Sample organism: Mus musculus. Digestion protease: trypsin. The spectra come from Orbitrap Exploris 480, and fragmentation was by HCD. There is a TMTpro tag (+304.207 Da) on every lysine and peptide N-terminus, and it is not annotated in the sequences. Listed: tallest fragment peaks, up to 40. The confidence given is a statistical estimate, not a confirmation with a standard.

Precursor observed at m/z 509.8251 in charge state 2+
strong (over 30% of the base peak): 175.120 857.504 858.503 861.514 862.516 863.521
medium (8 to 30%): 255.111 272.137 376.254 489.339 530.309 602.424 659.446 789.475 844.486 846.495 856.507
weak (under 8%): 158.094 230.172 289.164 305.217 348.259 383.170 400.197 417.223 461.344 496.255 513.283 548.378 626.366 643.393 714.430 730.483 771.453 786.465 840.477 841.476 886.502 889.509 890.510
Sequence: AILGANR
Reliability: secure, 99%
Mass error: +9.9 ppm; Backbone bonds with an ion: 6 of 6; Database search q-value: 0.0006; Protein's organism: Mus musculus
Ion assignments: y1-NH3 = 158.09, y1 = 175.12, y2-NH3 = 272.14, y2 = 289.16, tag ion = 305.22, a1 = 348.26, b1 = 376.25, y4-NH3 = 400.20, y4 = 417.22, a2 = 461.34, b2 = 489.34, y5-NH3 = 513.28, y5 = 530.31, b3 = 602.42, y6-NH3 = 626.37, y6 = 643.39, b4 = 659.45, b5 = 730.48